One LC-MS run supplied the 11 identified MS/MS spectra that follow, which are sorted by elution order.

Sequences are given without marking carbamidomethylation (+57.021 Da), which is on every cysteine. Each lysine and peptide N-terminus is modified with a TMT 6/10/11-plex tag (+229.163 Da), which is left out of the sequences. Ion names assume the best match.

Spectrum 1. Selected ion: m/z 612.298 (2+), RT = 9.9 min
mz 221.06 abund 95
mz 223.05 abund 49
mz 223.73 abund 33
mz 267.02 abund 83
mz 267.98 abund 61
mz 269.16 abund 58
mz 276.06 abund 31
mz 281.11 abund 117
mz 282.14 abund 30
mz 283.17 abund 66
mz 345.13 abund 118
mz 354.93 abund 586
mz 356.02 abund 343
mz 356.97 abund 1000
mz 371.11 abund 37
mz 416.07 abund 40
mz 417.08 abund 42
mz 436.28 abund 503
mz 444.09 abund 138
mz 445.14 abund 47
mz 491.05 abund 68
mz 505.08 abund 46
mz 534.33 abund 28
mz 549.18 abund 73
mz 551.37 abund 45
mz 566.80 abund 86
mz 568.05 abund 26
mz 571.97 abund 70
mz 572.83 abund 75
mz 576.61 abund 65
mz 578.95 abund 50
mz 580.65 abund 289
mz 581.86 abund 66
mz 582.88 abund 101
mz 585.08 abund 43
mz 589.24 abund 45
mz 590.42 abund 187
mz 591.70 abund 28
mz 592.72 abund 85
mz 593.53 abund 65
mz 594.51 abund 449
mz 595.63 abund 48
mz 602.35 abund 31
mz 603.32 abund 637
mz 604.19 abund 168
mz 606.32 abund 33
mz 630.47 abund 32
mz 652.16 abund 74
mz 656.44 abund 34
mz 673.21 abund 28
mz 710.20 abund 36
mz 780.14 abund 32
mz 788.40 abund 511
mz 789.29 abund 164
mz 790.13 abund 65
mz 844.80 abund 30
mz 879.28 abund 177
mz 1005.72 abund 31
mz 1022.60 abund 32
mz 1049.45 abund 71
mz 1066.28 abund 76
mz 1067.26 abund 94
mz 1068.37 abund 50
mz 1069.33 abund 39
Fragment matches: y2 +TR = 276.06 | y3 +C = 436.28 | y5 +TD = 652.16 | y6 +Q = 780.14 | y7 +V = 879.28 | b1 +D = 345.13 | b2 +V = 444.09 | b4 +QT = 673.21 | b5 +D = 788.40 | b7 +CT = 1049.45 | y4-H2O++ = 267.02 | a2 = 416.07 | prec-H2O++ = 603.32 | b2 M+1 = 445.14 | b5 M+1 = 789.29
Call: DVQTDCTR 0.99
Explained intensity: 33%

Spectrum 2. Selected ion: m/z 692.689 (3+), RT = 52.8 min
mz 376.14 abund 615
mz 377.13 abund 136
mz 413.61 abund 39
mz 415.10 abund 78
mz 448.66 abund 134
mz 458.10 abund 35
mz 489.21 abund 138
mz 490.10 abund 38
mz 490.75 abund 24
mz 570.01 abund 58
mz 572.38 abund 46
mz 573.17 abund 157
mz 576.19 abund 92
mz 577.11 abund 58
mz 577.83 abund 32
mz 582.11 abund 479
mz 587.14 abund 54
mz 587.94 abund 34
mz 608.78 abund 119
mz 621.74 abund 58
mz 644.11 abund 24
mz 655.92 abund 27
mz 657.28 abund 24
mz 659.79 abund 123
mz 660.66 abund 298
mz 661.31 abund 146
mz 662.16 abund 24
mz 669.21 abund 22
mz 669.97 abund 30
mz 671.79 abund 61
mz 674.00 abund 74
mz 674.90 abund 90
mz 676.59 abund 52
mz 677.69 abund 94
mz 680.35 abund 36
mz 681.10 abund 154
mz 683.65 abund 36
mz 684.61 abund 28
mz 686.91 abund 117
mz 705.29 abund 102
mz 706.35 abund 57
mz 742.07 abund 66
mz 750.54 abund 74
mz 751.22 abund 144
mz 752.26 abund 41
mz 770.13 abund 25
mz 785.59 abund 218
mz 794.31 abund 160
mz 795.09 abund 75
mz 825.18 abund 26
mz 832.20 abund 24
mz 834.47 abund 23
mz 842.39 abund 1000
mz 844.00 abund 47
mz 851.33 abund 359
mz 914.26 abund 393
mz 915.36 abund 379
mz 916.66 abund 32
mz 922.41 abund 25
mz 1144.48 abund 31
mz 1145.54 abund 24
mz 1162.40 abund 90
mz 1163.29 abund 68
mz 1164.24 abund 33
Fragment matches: y1 +K = 376.14 | y2 +L = 489.21 | y3 +S = 576.19 | y4 +E = 705.29 | y5 +E = 834.47 | y9 = 1162.40 | y9++ = 582.11 | y11++ +SA = 660.66 | b2 +NA = 415.10 | b7 = 914.26 | b11++ = 621.74 | b13++ +EE = 751.22 | b14++ +S = 794.31 | b15++ +L = 851.33 | y9-H2O = 1144.48 | y9-NH3++ or y9-H2O++ = 573.17 | y10-NH3++ or y10-H2O++ = 608.78 | b12-H2O++ or b12-NH3++ = 677.69 | y1 M+1 = 377.13 | y2 M+1 = 490.10 | y4 M+1 = 706.35 | y9-H2O M+1 = 1145.54 | y9 M+1 = 1163.29
Call: NAPEDSAPSGSEESLK 0.99
Explained intensity: 51%

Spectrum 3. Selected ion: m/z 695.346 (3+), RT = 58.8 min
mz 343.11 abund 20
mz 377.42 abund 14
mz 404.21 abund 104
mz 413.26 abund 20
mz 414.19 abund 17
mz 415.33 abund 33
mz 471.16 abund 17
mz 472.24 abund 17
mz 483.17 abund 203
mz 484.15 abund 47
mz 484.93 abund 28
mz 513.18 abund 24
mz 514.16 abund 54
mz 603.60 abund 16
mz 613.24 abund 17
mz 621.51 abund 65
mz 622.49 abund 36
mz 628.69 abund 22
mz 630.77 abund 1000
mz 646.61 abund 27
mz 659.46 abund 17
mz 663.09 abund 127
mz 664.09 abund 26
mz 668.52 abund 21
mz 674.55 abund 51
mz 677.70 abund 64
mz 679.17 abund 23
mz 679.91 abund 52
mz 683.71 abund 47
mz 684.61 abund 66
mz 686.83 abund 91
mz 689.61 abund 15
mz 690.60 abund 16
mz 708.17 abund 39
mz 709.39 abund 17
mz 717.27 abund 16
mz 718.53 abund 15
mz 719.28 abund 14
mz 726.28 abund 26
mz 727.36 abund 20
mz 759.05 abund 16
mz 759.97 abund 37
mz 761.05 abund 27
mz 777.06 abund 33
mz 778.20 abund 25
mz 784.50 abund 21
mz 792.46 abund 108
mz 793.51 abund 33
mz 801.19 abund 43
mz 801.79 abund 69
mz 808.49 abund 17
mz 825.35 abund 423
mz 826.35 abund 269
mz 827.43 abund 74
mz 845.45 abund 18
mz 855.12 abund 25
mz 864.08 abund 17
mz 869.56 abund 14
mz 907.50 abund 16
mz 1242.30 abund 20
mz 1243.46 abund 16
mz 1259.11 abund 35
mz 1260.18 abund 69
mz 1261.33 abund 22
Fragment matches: y5 = 483.17 | y13++ = 679.91 | b1 +I = 343.11 | b5 = 726.28 | b6 +V = 825.35 | b6-H2O++ = 404.21 | b13-H2O++ = 792.46 | y5 M+1 = 484.15 | b6 M+1 = 826.35
Call: IQPGTVPGCNNSM[+15.9949]PGGPR 0.90
Explained intensity: 31%

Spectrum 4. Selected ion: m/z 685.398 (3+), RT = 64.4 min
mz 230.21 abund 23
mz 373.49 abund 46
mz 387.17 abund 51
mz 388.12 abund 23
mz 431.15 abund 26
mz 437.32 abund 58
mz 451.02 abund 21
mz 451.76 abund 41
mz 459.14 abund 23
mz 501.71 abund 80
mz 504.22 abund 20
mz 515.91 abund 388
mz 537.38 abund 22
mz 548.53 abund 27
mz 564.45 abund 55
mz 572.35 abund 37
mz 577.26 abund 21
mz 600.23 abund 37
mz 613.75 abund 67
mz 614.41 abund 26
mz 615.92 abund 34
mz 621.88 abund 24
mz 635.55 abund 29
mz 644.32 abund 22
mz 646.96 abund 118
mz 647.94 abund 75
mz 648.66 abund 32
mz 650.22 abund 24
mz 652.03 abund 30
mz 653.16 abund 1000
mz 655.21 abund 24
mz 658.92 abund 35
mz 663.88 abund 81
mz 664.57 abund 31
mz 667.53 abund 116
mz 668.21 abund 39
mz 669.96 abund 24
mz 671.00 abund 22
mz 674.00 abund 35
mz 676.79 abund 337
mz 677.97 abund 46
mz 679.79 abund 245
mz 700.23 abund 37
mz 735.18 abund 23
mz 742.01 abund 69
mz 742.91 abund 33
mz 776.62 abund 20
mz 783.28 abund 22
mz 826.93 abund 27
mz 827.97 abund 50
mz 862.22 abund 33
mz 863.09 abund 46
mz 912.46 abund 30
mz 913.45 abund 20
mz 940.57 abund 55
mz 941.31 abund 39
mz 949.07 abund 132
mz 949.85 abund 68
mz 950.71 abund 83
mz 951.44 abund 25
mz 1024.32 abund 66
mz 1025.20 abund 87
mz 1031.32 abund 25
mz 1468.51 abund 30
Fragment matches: y5 = 459.14 | y5++ = 230.21 | y6 +L = 572.35 | y11++ = 577.26 | b2 +KG = 644.32 | b5++ +EQE = 515.91 | b6++ +P = 564.45 | b9++ +VQQ = 742.01 | b11++ +LG = 826.93 | b14++ +AVG = 940.57 | prec-H2O+++ = 679.79
Call: KGEQEPVQQLGAVGR 0.99
Explained intensity: 21%

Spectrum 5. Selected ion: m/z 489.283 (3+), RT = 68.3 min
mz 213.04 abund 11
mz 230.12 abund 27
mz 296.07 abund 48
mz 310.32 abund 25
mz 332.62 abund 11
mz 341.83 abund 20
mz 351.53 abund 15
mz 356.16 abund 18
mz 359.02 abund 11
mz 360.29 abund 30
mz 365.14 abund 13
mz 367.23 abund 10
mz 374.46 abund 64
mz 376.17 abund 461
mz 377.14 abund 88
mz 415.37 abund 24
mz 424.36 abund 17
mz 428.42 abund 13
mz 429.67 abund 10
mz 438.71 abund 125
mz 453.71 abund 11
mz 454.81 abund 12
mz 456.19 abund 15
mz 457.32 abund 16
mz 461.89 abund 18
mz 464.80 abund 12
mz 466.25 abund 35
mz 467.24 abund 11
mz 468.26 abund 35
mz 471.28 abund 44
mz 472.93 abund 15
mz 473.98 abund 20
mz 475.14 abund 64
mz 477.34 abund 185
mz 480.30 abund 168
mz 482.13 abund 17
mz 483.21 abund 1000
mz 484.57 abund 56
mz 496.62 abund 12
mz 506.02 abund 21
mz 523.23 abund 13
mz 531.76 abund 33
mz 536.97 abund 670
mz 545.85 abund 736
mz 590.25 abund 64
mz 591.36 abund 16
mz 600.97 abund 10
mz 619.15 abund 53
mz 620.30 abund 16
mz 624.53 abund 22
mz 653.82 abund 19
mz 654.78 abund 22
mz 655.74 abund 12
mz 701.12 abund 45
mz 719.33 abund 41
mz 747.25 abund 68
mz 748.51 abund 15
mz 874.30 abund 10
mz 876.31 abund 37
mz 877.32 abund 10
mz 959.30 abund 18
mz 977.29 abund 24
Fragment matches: y1 +K = 376.17 | y3 +TI = 590.25 | y4 +E = 719.33 | y4++ = 360.29 | b2 +M[+15.9949]E = 506.02 | b3 +L = 619.15 | b4 +Q = 747.25 | b5 +E = 876.31 | b5++ = 438.71 | b6 +T = 977.29 | b7++ +I = 545.85 | y2-H2O = 471.28 | b6-H2O++ = 480.30 | b7-H2O++ = 536.97 | prec-H2O+++ = 483.21 | y3 M+1 = 591.36 | b3 M+1 = 620.30 | b5 M+1 = 877.32
Call: M[+15.9949]ELQETIK 0.99
Explained intensity: 75%

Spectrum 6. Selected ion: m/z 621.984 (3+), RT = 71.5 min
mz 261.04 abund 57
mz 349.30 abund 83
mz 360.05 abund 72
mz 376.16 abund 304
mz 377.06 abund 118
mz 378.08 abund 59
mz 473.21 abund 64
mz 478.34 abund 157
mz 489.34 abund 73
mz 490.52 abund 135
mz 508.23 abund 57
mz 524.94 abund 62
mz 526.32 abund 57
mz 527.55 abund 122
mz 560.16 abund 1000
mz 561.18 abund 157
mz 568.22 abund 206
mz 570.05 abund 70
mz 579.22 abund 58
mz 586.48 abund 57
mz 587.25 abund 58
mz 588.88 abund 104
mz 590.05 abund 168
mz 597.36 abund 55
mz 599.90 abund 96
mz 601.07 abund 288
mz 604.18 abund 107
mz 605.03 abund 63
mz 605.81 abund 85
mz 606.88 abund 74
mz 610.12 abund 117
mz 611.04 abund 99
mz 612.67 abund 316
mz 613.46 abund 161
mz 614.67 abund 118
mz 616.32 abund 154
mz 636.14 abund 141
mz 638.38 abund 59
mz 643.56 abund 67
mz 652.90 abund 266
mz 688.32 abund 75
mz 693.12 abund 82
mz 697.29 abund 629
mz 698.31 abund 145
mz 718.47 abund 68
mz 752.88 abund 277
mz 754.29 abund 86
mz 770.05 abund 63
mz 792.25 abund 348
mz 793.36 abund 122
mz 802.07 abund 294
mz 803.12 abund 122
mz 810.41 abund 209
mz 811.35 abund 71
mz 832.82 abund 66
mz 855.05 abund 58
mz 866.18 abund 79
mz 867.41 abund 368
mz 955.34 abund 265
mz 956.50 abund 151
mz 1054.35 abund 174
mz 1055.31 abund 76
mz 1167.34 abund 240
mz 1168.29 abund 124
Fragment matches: y4 = 560.16 | y5 +H = 697.29 | y5++ = 349.30 | y6 +L = 810.41 | y9++ +VYV = 586.48 | b3 +YQD = 636.14 | b4 +G = 693.12 | b5 +V = 792.25 | b6 +Y = 955.34 | b6++ = 478.34 | b7 +V = 1054.35 | b7++ = 527.55 | b8 +L = 1167.34 | b9++ +H = 652.90 | y4 M+1 = 561.18 | y5 M+1 = 698.31 | b5 M+1 = 793.36 | y6 M+1 = 811.35 | b6 M+1 = 956.50 | b7 M+1 = 1055.31 | b8 M+1 = 1168.29
Call: YQDGVYVLHPQCR 0.99
Explained intensity: 47%

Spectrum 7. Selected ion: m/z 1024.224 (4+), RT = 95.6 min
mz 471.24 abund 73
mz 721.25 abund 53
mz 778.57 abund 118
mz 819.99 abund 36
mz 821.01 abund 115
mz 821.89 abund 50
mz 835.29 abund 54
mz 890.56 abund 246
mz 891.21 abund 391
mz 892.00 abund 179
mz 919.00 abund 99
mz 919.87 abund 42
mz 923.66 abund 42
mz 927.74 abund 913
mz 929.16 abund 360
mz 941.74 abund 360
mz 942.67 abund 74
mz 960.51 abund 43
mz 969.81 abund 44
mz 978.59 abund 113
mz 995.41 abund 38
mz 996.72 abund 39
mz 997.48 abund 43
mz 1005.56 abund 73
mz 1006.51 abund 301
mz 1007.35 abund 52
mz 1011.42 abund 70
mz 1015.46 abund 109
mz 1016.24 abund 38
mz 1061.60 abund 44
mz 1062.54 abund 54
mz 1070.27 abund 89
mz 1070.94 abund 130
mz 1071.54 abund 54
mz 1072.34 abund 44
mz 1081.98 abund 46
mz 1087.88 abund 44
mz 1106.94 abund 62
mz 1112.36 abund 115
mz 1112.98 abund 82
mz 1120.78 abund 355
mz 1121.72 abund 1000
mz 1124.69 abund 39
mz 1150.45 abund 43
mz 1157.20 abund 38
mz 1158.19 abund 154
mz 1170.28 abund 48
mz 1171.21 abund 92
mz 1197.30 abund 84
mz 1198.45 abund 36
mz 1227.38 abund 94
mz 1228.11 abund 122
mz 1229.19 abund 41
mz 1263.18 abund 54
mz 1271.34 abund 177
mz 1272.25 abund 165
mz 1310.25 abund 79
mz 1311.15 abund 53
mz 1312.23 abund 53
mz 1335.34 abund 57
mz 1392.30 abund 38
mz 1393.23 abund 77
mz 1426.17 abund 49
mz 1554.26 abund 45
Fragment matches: y7 = 1005.56 | y14++ = 891.21 | y15++ +T = 941.74 | y17++ +EE = 1070.94 | y18++ +T = 1120.78 | y20++ +NV = 1227.38 | y21++ +S = 1271.34 | y22++ +Q = 1335.34 | y22+++ = 890.56 | y23+++ +D = 929.16 | b2 +QI = 471.24 | b4 +SY = 721.25 | b6 +NC = 995.41 | b12++ = 821.01 | b14++ +NV = 927.74 | b17++ +TEE = 1106.94 | y18-H2O++ or y18-NH3++ = 1112.36 | b19-H2O++ or b8 = 1197.30
Call: QISYNCSDLDQSNVTEETPEGEEHPVADTENK 0.99
Explained intensity: 47%

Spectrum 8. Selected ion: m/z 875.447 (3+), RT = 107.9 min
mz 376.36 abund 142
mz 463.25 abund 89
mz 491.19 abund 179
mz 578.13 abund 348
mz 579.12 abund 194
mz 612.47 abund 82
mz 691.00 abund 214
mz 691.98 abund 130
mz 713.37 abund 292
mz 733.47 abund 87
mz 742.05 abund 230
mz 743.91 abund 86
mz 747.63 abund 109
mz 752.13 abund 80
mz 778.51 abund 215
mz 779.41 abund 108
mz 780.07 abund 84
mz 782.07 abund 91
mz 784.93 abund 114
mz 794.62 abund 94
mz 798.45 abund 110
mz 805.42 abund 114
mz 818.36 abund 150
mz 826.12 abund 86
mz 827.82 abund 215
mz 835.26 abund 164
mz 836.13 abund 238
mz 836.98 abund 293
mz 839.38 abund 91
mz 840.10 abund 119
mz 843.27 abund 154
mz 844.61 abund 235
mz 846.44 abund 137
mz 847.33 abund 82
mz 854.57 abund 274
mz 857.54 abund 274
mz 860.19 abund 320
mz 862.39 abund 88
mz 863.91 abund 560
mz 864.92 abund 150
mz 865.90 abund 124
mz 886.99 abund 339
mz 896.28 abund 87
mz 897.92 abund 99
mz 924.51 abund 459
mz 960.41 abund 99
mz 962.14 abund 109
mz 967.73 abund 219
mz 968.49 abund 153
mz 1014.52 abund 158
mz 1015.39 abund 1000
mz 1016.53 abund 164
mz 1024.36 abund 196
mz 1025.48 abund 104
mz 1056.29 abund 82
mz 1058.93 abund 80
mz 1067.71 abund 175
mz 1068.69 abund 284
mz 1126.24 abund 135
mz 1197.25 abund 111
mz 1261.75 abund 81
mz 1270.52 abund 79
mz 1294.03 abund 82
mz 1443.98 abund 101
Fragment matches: y2 +DK = 491.19 | y3 +S = 578.13 | y5 +SL = 778.51 | y6 +G = 835.26 | b18++ = 1024.36 | b19++ +S = 1067.71 | y6-NH3 = 818.36 | b7-H2O = 896.28 | b12-H2O++ = 713.37 | b14-H2O++ = 836.98 | y5 M+1 = 779.41
Call: GPLNSESSNQSLCSVGSLSDK 0.90
Explained intensity: 19%

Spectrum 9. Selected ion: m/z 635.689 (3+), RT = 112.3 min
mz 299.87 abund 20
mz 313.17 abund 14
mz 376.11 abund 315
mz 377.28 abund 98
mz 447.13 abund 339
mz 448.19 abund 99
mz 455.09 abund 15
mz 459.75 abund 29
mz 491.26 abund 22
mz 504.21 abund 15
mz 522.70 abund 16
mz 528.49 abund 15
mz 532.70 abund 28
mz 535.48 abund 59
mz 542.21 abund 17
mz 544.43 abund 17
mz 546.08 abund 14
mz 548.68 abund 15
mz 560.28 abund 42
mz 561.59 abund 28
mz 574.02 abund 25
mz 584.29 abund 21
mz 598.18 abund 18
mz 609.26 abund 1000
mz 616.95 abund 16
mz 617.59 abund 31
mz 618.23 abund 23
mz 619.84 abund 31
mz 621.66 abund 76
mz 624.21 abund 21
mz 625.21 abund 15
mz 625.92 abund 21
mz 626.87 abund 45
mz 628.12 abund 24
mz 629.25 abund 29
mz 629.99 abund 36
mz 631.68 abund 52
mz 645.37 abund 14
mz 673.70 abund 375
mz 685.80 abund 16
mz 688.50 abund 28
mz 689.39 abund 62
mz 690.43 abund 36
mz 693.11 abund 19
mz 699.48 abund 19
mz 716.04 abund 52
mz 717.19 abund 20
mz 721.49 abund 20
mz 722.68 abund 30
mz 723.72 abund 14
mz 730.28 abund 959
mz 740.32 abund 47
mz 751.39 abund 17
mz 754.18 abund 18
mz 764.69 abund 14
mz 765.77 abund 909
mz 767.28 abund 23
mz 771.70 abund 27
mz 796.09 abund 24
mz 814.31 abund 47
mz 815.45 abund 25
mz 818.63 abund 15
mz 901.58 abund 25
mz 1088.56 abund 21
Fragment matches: y1 +K = 376.11 | y2 +A = 447.13 | y3 +I = 560.28 | y4 +E = 689.39 | b5 = 814.31 | b8++ +SWE = 609.26 | b9++ +E = 673.70 | b10++ +I = 730.28 | b11++ +A = 765.77 | y1 M+1 = 377.28 | y2 M+1 = 448.19 | y4 M+1 = 690.43 | b5 M+1 = 815.45
Call: TQQNLSWEEIAK 0.90
Explained intensity: 77%

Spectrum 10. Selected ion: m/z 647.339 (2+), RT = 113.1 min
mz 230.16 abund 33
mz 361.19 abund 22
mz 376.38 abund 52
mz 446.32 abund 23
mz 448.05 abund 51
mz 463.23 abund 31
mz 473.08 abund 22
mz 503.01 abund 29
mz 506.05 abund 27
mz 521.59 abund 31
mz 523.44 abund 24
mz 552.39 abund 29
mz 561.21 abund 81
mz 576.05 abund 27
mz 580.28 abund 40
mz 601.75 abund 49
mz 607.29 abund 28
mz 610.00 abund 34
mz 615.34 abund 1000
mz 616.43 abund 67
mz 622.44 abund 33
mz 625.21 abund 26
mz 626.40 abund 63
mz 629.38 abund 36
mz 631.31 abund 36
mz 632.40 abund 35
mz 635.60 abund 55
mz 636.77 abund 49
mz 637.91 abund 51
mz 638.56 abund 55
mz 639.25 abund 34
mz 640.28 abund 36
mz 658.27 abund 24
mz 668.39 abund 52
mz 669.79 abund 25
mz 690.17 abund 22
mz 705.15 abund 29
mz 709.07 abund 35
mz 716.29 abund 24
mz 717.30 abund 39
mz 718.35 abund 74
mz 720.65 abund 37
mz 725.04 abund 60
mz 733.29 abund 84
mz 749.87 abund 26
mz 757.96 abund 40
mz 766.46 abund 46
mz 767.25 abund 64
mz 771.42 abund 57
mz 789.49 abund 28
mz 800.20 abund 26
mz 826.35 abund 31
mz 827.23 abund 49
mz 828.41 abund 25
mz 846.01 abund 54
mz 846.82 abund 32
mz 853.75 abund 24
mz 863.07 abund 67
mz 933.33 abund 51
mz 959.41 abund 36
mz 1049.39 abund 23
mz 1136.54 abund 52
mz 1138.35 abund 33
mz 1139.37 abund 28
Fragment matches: y6 = 733.29 | y8 +SL = 933.33 | b1 +M = 361.19 | b3 +SL = 561.21 | b4 +P = 658.27 | b5 +I = 771.42 | b7 +GM = 959.41 | y4-NH3 = 506.05 | y6-NH3 = 716.29 | b4-H2O = 640.28
Call: MSLPIGMCR 0.90
Explained intensity: 13%

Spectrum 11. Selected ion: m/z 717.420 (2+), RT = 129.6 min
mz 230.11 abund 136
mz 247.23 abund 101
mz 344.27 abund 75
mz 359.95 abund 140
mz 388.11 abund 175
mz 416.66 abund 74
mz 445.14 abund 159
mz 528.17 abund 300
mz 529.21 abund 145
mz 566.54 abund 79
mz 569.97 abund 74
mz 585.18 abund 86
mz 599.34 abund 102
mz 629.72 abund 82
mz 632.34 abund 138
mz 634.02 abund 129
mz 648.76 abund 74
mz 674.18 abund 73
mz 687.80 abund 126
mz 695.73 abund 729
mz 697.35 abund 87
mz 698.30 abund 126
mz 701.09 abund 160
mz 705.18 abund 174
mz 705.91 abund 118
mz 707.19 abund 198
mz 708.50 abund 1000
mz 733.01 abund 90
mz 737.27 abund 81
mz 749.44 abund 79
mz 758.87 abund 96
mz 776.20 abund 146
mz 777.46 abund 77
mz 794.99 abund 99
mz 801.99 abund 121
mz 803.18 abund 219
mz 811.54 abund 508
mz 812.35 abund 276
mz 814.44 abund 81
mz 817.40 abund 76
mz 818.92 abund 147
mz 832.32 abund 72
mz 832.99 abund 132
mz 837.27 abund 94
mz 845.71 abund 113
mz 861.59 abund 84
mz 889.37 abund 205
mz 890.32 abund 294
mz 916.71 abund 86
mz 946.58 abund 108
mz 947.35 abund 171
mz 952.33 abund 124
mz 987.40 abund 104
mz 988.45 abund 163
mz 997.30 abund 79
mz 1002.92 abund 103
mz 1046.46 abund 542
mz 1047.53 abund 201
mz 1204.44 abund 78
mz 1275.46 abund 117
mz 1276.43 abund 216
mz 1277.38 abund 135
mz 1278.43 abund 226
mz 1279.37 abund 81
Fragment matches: y10 = 1046.46 | b2 +GT = 388.11 | b4 +PF = 632.34 | b6 +SL = 832.32 | b7 +G = 889.37 | b8 +V = 988.45 | y5-NH3 = 528.17 | y6-NH3 = 585.18 | y7-H2O = 697.35 | y7-NH3 = 698.30 | b6-H2O = 814.44 | prec-H2O++ = 708.50 | y10 M+1 = 1047.53
Call: GTPFSLGVALSR 0.90
Explained intensity: 30%

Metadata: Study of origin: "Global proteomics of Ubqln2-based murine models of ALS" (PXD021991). Organisms in this study: Homo sapiens and Mus musculus. Sample conditions: material: hippocampus; tmt channels: Ubqln2 knockout and wild type littermates mixed; method: TMT10-plex SPS-MS3, Orbitrap Fusion; fraction: 5. The peptides result from digestion with trypsin. Acquired with CID fragmentation. Fragment tolerance: 0.5 m/z.